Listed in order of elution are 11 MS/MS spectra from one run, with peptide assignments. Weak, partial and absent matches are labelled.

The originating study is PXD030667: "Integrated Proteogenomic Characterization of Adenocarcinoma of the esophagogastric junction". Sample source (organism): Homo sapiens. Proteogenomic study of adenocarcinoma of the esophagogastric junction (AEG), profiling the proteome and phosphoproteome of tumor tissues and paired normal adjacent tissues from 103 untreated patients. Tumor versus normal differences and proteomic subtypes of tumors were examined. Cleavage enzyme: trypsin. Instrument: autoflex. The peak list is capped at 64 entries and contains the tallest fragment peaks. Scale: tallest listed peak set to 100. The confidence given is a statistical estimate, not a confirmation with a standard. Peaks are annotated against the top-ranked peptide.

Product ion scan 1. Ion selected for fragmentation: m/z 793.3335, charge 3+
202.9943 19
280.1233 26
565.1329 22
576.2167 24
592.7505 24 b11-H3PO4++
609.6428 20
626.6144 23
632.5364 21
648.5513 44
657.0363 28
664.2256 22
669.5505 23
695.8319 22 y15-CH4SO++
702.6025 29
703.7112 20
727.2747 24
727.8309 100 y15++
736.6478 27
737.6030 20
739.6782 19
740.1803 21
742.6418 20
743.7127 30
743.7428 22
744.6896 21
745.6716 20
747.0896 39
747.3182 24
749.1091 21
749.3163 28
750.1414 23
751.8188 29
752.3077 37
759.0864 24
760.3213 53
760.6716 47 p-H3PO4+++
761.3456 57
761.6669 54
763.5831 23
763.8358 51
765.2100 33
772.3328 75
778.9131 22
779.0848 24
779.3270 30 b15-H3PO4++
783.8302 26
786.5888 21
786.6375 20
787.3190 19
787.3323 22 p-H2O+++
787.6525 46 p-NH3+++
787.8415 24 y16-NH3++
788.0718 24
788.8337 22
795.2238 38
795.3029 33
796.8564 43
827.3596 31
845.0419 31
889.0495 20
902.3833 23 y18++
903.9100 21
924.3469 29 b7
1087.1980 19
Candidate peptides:
* NRHS[+79.9663]PDHPGM[+15.9949]GSSQASSSSSLR | tentative, 60%
* something else | tentative, 40%

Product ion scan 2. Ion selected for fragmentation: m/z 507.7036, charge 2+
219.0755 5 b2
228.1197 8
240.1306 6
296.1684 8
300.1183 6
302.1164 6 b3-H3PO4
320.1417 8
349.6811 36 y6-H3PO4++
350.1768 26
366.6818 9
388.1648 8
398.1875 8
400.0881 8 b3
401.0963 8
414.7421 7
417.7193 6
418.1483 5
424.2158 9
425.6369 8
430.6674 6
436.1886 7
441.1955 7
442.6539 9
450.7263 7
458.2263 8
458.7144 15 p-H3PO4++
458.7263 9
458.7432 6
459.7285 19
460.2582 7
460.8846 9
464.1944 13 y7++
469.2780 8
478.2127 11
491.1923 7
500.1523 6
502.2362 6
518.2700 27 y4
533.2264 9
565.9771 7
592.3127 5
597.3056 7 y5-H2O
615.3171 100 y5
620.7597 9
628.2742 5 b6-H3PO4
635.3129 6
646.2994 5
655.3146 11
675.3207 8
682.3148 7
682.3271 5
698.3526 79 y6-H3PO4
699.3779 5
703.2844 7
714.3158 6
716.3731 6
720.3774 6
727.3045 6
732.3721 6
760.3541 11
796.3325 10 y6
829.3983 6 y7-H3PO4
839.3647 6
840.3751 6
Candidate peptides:
* SMT[+79.9663]PTQNR | firm, 98%
PTMs: phosphorylation on T3 | Precursor error: -7.4 ppm

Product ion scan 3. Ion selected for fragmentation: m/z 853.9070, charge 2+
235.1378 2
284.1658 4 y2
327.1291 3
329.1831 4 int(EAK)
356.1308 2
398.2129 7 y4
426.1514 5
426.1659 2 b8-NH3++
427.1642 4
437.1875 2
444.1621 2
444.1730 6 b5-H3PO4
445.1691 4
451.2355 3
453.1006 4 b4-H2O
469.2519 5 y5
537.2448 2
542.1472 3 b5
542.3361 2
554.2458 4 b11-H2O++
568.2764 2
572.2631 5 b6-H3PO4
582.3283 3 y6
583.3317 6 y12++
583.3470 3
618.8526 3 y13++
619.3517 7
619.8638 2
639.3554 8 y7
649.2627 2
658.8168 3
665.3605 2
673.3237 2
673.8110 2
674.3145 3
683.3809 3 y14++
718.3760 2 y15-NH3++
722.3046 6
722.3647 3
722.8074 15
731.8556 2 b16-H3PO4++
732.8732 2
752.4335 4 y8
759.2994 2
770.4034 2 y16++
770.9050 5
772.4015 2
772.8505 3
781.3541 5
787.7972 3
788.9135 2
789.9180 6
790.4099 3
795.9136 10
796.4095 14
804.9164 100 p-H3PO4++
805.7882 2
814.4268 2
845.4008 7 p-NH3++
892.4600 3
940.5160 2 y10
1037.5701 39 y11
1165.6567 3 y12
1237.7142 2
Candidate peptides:
* S[+79.9663]SSEAKPTSLGLAGGHK | fair, 80%
* SS[+79.9663]SEAKPTSLGLAGGHK | speculative, 10%
* SSS[+79.9663]EAKPTSLGLAGGHK | speculative, 5%

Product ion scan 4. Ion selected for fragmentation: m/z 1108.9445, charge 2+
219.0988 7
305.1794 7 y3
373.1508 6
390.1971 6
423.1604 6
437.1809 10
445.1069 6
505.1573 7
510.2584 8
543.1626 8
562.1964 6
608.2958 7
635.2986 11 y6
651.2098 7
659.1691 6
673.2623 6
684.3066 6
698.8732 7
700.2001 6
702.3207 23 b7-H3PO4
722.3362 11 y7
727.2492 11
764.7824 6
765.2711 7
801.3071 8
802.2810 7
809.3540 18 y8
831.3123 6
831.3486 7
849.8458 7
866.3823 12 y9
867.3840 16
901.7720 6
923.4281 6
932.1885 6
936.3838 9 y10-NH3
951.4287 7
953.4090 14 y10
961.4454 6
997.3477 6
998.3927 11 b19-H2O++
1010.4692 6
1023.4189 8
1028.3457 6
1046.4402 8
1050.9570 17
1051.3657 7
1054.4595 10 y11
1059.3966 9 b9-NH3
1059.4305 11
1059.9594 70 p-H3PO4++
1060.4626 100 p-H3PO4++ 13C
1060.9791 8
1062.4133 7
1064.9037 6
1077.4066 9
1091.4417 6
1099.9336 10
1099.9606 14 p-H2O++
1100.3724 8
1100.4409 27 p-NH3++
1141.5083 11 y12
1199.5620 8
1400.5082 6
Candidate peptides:
* T[+79.9663]KSC[+57.0215]SGVEFSTSGSSNTDTGK | tentative, 45%
* TKS[+79.9663]C[+57.0215]SGVEFSTSGSSNTDTGK | speculative, 20%
* TKSC[+57.0215]S[+79.9663]GVEFSTSGSSNTDTGK | speculative, 20%

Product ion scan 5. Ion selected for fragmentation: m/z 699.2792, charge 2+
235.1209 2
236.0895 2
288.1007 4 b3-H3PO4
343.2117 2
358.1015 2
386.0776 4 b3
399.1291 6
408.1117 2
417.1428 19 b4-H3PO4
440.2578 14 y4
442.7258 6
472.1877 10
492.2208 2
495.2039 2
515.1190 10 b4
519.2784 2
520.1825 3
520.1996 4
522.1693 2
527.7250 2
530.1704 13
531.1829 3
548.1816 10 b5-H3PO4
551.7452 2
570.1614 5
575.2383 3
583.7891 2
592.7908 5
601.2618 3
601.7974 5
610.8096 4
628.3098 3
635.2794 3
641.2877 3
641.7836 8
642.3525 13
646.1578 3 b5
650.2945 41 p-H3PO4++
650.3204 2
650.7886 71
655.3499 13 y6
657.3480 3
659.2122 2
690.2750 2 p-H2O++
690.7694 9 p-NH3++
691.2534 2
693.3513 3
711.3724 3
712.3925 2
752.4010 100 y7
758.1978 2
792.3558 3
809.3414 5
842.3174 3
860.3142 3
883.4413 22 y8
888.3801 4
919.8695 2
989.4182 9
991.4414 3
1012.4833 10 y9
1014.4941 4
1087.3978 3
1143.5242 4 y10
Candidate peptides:
* S[+79.9663]SMEMPSQPAPR | fair, 65%
* SS[+79.9663]MEMPSQPAPR | speculative, 30%

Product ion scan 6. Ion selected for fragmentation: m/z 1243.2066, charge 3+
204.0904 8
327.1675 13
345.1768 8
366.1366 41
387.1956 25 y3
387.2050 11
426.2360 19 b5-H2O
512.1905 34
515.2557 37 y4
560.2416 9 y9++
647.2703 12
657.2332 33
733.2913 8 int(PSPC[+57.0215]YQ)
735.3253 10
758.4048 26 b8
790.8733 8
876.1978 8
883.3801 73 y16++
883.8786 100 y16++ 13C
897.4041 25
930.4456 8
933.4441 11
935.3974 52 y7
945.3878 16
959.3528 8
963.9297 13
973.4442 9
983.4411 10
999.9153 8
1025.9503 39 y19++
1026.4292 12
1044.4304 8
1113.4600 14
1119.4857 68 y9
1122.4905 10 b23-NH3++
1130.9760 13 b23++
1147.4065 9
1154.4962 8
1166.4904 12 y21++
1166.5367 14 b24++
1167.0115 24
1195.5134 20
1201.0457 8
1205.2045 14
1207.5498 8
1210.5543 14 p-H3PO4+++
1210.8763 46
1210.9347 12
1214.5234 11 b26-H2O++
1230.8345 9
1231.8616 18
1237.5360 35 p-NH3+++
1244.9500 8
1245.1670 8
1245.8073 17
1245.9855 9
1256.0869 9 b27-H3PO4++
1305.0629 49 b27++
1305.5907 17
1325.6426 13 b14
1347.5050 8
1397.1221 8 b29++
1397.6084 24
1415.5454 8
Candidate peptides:
* TAVTATNVSAHGSQANS[+79.9663]PSTPNSAGGYPSPC[+57.0215]YQPDR | good, 85%
* something else | speculative, 15%
PTMs: phosphorylation on S17 and carbamidomethylation on C31 | Precursor error: -0.7 ppm

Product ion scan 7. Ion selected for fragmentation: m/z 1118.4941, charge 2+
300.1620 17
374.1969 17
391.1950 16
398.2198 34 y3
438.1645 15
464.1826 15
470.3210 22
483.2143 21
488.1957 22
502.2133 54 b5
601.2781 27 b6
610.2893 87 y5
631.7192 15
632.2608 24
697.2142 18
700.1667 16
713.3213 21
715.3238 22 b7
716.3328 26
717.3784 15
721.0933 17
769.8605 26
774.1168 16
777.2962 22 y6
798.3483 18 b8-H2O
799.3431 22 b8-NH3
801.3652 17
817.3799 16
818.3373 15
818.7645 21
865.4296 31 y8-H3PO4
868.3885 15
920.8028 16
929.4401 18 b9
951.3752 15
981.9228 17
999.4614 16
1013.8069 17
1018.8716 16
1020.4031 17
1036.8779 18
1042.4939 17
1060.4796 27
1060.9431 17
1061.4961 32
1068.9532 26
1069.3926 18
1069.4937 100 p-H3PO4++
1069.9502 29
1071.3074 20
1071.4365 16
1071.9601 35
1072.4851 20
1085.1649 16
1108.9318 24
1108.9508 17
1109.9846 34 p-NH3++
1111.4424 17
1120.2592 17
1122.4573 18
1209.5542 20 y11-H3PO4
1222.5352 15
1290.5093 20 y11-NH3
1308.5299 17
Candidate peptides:
* LDSDAVNTIESQSVS[+79.9663]PDHNK | fair, 80%
* something else | speculative, 20%

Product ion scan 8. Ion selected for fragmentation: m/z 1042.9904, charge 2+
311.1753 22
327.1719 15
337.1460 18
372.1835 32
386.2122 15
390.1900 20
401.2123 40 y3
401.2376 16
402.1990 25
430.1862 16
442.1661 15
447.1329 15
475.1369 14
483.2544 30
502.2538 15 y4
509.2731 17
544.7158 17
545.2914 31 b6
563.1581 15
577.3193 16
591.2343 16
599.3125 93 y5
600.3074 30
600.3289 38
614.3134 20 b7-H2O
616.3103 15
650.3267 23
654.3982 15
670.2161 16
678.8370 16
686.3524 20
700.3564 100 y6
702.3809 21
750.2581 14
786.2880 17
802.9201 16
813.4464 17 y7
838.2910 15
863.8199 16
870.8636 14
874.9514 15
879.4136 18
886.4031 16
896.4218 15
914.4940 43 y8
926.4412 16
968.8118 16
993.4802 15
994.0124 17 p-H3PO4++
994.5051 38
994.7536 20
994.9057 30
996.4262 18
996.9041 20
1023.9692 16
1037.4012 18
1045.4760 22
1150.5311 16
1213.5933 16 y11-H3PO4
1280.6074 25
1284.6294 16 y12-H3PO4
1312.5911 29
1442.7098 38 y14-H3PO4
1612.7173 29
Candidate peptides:
* TTSLAASAAS[+79.9663]TETLTPTPER | fair, 75%
* TTSLAASAAST[+79.9663]ETLTPTPER | speculative, 10%

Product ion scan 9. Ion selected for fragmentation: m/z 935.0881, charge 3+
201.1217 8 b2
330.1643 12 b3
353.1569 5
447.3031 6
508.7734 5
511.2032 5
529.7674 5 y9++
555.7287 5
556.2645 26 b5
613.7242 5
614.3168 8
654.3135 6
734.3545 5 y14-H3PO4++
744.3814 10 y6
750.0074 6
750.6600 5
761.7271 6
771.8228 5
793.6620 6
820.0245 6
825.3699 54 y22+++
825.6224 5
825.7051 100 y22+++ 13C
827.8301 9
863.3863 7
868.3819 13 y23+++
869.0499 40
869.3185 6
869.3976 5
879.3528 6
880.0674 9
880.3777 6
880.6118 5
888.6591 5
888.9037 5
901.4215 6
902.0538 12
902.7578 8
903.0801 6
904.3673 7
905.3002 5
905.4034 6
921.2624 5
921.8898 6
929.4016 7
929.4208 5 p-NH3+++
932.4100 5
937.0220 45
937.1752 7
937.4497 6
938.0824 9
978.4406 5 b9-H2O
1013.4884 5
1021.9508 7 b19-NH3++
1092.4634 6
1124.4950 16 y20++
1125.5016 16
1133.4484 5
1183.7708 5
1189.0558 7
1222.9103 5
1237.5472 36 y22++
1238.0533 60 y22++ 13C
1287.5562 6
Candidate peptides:
* SLEPEPQQSLEDGS[+79.9663]PAKGEPSQAWR | good, 85%
* something else | speculative, 15%
PTMs: phosphorylation on S14 | Precursor error: -2.6 ppm

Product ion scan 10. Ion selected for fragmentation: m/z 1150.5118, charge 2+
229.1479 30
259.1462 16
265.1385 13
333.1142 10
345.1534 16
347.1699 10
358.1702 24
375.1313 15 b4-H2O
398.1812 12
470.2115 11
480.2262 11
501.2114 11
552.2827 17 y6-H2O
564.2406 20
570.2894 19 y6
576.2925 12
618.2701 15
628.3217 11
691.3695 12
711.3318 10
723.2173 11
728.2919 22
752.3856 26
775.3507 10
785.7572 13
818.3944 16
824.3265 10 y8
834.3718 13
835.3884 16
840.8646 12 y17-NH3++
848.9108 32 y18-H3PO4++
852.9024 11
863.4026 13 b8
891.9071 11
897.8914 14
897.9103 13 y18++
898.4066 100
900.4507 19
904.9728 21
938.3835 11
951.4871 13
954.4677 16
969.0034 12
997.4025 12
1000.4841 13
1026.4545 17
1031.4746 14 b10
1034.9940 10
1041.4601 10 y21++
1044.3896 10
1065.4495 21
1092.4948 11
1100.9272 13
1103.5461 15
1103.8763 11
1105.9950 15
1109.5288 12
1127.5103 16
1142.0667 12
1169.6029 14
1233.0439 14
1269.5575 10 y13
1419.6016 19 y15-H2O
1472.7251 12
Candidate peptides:
* SMSSIPPYPASSLASSS[+79.9663]PPGSGR | tentative, 55%
* SMSSIPPYPASSLASS[+79.9663]SPPGSGR | speculative, 20%
* SMSSIPPYPASSLASSSPPGS[+79.9663]GR | speculative, 15%
* something else | speculative, 10%

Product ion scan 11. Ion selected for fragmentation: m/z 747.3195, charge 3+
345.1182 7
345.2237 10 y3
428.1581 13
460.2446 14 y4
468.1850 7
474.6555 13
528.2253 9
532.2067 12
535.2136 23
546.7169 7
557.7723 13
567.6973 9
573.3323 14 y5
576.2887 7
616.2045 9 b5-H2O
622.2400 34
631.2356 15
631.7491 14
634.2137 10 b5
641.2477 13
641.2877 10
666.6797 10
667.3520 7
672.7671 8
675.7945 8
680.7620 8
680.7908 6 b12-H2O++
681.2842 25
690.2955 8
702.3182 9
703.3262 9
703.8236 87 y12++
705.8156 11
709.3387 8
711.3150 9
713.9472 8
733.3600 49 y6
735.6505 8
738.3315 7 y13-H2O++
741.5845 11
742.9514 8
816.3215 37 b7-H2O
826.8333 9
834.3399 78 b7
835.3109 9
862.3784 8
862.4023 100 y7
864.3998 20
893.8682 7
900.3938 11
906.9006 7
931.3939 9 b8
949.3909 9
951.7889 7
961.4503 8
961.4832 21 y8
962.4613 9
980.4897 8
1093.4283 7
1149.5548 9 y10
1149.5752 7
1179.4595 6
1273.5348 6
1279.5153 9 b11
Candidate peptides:
* S[+79.9663]HESLLSPC[+57.0215]STVEC[+57.0215]LDLGR | tentative, 40%
* SHESLLS[+79.9663]PC[+57.0215]STVEC[+57.0215]LDLGR | speculative, 35%
* SHES[+79.9663]LLSPC[+57.0215]STVEC[+57.0215]LDLGR | speculative, 20%